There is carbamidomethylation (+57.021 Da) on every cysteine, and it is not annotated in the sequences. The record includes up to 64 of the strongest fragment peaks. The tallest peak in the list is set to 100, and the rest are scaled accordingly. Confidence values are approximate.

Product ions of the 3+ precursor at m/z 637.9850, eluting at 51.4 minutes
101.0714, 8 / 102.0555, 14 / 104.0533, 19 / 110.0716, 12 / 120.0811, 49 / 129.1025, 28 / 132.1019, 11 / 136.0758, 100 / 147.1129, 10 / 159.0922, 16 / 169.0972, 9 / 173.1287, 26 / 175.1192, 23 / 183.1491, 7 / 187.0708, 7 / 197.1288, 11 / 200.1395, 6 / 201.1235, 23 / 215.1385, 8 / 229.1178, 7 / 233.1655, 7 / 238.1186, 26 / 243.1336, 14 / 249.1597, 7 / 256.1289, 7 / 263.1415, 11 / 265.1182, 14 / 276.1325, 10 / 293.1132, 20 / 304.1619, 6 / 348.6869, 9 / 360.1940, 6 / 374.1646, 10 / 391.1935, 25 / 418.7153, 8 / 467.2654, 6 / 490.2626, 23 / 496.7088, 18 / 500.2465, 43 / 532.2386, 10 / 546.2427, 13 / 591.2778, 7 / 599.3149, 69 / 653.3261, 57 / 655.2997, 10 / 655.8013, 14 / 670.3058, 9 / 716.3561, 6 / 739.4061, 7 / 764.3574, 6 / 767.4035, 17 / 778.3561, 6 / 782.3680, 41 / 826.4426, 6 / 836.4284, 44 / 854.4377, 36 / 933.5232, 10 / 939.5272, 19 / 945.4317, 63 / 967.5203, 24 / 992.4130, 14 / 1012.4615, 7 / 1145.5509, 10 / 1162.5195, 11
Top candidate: REVDVPASIYEYVSER (prob. 99%)
Precursor mass error: -2.2 ppm
Intensity explained: 68%
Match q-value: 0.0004
Protein match: Protein SCP160 (SCP160, P06105)
Species: Saccharomyces cerevisiae
Neutral mass: 1910.933 Da
Cleavage: one end was not made by the enzyme
Order taken from the database: R1-D4
Fragment annotation: 102.0555: Imm-E, 136.0758: Imm-Y, 169.0972: PA internal, 173.1287: SI-CO internal, 175.1192: y1, 197.1288: VP internal, 201.1235: SI internal, 229.1178: EV internal, 238.1186: PAS-H2O internal, 256.1289: PAS internal, 263.1415: YV internal, 265.1182: YE-CO internal, 293.1132: YE internal, 304.1619: y2, 348.6869: b6^2+, 374.1646: y3-NH3, 391.1935: y3, 418.7153: b8-H2O^2+, 490.2626: y4, 500.2465: b4, 599.3149: b5, 653.3261: y5, 739.4061: a7, 767.4035: b7, 782.3680: y6, 826.4426: a8, 836.4284: b8-H2O, 854.4377: b8, 939.5272: a9, 945.4317: y7, 967.5203: b9, 1145.5509: y9

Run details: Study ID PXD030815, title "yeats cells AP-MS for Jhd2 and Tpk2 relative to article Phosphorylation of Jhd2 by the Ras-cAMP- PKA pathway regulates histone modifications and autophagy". Sample: Saccharomyces cerevisiae. The study asks how glucose availability, via the Ras-cAMP-PKA pathway, regulates histone H3K4 trimethylation through phosphorylation of the demethylase Jhd2 by the PKA subunit Tpk2. Affinity purification-mass spectrometry of tagged Jhd2 and Tpk2 from yeast was used to find interacting proteins and to map Jhd2 phosphorylation sites (S321, S340). Sample details: material: affinity-purified protein complexes from cell lysate; medium: YPD rich medium; time: grown to OD600 1.0; extract: anti-FLAG or IgG bead affinity purification, on-bead trypsin digest. Proteins were cut into peptides with trypsin. Setup: Q Exactive HF, HCD.